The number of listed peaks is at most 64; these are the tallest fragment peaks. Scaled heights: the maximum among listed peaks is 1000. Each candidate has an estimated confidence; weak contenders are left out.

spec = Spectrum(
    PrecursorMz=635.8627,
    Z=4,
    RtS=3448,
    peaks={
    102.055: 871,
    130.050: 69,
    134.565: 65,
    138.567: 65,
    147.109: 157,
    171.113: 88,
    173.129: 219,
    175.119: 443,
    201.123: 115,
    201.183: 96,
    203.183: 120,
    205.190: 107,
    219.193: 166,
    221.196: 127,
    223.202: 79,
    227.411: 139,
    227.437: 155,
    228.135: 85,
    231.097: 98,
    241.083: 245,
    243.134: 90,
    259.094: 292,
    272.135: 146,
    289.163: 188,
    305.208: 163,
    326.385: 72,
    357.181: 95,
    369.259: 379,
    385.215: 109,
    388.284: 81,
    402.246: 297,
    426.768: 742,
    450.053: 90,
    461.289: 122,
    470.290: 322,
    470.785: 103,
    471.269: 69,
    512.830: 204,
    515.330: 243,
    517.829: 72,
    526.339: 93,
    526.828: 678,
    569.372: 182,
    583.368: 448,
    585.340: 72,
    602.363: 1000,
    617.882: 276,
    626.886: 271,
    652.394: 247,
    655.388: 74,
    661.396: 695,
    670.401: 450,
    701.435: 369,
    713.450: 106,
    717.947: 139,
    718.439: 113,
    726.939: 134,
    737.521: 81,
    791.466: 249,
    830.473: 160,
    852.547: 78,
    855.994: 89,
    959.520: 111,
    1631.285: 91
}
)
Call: (itraq8)-K(itraq8)N(deam)SLISSLEEEVSILNR (99%)
Molecular formula: C96[13C]14H190N28[15N]2O37; Theoretical neutral mass: 2539.4319 Da; Neutral mass: 2539.422 Da; Stretches of unproven order: none
Annotated peaks: y1 (175.119), y2 (289.163), y3 (402.246), y4 (515.330), y5 (602.363), y6 (701.435), y7 (830.473), y8 (959.520), b1 (737.521), b1^2 (369.259), b2 (852.547), b2^2 (426.768), b3^2 (470.290), b4^2 (526.828), b5^2 (583.368), b6^2 (626.886), b7^2 (670.401), b8^2 (726.939), b9^2 (791.466), b10^2 (855.994), y2-NH3 (272.135), y3-NH3 (385.215), y5-NH3 (585.340), b3-H2O^2 (461.289), b4-H2O^2 (517.829), b6-H2O^2 (617.882), b7-H2O^2 (661.396), b8-H2O^2 (717.947), b8-NH3^2 (718.439), int SL-CO (173.129), int SL (201.123), int LN (228.135), int EE-CO (231.097), int EE-H2O (241.083), int LE (243.134), int EE (259.094), imm(E) (102.055)

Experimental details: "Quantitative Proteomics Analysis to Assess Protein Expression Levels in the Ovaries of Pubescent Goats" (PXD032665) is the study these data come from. Source organism: Capra hircus. Sample conditions: strain: Anhui white goat; material: ovary; itraq mix: prepubertal and pubertal ovaries. The proteins underwent trypsin digestion. Which instrument? Q Exactive HF.